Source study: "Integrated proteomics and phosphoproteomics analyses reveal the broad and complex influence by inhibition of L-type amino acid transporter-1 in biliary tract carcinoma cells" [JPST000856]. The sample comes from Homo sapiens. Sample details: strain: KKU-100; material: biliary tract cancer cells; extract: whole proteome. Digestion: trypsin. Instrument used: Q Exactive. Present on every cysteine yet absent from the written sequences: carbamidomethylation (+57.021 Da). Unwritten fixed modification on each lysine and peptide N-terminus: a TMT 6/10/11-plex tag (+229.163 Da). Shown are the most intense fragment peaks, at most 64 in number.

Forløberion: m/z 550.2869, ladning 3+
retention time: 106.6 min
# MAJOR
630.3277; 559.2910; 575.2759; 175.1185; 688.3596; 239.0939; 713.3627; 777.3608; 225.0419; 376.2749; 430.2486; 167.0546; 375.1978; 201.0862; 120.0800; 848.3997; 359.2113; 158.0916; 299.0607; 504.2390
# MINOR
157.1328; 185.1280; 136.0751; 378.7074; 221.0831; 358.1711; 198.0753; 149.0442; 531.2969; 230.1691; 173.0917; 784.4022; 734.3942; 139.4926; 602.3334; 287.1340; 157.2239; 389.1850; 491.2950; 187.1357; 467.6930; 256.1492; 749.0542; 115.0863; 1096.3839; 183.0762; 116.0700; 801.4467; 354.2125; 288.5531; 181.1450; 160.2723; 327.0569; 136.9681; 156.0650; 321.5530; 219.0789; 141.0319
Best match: EAEAM[+15.9949]ALLAEAER
Estimated confidence: 0.99
Next best: none in contention
Modifications: oxidation on M5 | Molecular formula: C66[13C]4H118N17[15N]O25S | Mass error: +2.9 ppm | Explained intensity: 65% | Cleavages seen: 11 of 12 | Protein match: Alpha-soluble NSF attachment protein (NAPA, P54920) | Position in protein: 7-19 | Measured neutral mass: 1647.839 Da | Order taken from the database: A11-E12
Annotated peaks:
175.1185 y1
375.1978 y3
504.2390 y4
575.2759 y5
688.3596 y6
801.4467 y7
359.2113 b1
430.2486 b2
559.2910 b3
630.3277 b4
777.3608 b5
848.3997 b6
158.0916 y1-NH3
287.1340 y2-NH3
358.1711 y3-NH3
713.3627 b5-CH4SO
784.4022 b6-CH4SO
531.2969 a3
602.3334 a4
157.1328 int(AL-CO)
173.0917 int(AE-CO)
183.0762 int(AE-H2O)
185.1280 int(AL)
201.0862 int(AE)
219.0789 int(AM[+15.9949])
230.1691 whole tag